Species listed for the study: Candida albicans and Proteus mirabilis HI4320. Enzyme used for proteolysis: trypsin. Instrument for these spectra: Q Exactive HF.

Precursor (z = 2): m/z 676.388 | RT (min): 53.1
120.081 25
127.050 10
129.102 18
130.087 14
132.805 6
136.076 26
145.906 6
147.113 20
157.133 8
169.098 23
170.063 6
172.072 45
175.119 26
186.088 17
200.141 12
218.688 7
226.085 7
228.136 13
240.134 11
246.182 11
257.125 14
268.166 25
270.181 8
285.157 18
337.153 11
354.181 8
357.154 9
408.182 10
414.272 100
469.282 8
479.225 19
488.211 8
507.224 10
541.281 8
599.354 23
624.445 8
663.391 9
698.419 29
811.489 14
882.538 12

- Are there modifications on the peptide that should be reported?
  No, none to report.

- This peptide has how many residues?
  Its length is 14 residues.

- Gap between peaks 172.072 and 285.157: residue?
  That is a gap of 113.085, so it matches leucine or isoleucine (L/I) (residue mass 113.084).

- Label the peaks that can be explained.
    414.272 y4
  172.072 b2
  698.419 y7
  268.166 internal-PAV
  599.354 y6
  169.098 internal-PA
  147.113 y1
  129.102 y1-H2O
  285.157 b3
  186.088 internal-NA
  257.125 internal-NAA
  130.087 y1-NH3
  228.136 internal-NL
  882.538 y9
  200.141 internal-NL-CO
  246.182 y2
  270.181 internal-IVG
  354.181 internal-GQPA

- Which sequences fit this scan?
  GNLNAAIVGQPAVK
Certainty: 0.99

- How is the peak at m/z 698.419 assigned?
  Identity of m/z 698.419: y7 - the last 7 residues (VGQPAVK), charge 1+.